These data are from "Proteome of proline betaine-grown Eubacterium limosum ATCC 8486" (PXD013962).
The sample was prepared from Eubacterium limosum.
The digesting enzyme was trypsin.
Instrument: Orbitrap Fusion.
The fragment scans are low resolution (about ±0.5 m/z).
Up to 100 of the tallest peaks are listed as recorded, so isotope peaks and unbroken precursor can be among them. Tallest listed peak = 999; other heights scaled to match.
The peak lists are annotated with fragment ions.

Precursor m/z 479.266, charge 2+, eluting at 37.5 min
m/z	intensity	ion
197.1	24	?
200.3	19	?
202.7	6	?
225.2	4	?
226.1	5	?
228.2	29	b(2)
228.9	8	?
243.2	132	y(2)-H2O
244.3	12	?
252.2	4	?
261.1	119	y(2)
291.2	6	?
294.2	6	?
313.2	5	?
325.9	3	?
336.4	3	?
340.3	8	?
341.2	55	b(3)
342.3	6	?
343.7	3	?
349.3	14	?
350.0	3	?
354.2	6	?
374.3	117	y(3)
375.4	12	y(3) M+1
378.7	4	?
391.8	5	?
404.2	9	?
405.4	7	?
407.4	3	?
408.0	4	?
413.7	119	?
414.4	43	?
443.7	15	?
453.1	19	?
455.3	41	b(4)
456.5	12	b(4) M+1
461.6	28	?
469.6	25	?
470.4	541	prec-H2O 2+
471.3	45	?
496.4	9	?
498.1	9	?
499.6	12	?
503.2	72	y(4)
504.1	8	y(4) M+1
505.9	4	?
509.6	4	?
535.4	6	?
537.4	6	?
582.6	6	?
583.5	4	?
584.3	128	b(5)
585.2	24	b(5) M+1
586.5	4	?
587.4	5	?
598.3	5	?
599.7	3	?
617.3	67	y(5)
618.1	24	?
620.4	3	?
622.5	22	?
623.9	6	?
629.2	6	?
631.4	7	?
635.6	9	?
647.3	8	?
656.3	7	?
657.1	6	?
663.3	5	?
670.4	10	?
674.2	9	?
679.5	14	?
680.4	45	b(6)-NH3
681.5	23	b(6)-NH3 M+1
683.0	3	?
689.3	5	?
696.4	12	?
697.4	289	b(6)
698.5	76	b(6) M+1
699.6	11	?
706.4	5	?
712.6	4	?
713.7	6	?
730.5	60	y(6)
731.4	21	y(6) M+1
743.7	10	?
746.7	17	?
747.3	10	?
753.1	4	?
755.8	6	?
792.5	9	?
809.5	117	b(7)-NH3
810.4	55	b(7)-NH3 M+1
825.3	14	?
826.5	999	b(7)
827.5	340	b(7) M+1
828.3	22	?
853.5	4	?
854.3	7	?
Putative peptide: NILNELEL
Probability correct: 0.99
Mods: none
Chemical formula: C42H72N10O15
Monoisotopic mass: 956.5179 Da
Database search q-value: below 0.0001
From protein: PC4/YdbC family ssDNA-binding protein (B2M23_20040, A0AAC9QYF4)
Position in protein: 65-72
Observed mass: 956.517 Da